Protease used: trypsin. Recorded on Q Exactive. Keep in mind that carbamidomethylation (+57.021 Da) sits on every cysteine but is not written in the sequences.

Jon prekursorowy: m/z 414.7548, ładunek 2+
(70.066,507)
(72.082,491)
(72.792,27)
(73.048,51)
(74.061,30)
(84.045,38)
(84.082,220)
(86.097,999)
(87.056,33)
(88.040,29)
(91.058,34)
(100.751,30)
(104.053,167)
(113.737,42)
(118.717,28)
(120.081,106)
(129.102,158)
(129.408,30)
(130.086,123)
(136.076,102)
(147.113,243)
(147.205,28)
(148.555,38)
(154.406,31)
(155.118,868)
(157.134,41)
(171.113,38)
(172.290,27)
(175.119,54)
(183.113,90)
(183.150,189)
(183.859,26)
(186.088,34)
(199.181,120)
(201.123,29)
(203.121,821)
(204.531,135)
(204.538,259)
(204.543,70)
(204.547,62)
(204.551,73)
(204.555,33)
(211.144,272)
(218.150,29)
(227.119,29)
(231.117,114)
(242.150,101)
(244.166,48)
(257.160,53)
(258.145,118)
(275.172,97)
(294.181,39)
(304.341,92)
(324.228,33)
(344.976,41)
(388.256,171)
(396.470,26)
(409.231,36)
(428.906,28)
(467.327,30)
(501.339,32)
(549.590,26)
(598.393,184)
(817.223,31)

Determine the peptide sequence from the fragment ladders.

Neutral precursor mass: 827.495 Da, from m/z 414.7548 at charge 2+.

Stepping through the y ions from the C-terminus, beginning from water plus a proton (19.018):
y1 147.113: +128.095 = K
y2 275.172: +128.059 = Q
y3 388.256: +113.084 = L/I
y4 501.339: +113.083 = L/I
y5 598.393: +97.054 = P
Going from the last y ion to the whole peptide (MH+): 230.11 = maybe E + T, or M + V; order not shown

The steps fix [230.11 Da]PLLQK, where a mass stands for residues that they leave open. I and L are not distinguished.

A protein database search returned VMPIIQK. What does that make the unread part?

VM weighs 230.109, for the gap of 230.11.
Its calculated mass is 827.494 Da, and the precursor gives 827.495.

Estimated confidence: near certain, 98%
Ion assignments: 86.097 Imm-L/I, 203.121 a2, 70.066 Imm-P, 72.082 Imm-V, 211.144 internal-PI, 147.113 y1, 84.082 Imm-K-NH3, 183.150 internal-PI-CO, 598.393 y5, 388.256 y3, 104.053 Imm-M, 129.102 y1-H2O, 130.086 y1-NH3, 258.145 y2-NH3, 231.117 b2, 242.150 internal-IQ, 275.172 y2, 257.160 y2-H2O, 84.045 Imm-Q-NH3, 324.228 internal-PII, 501.339 y4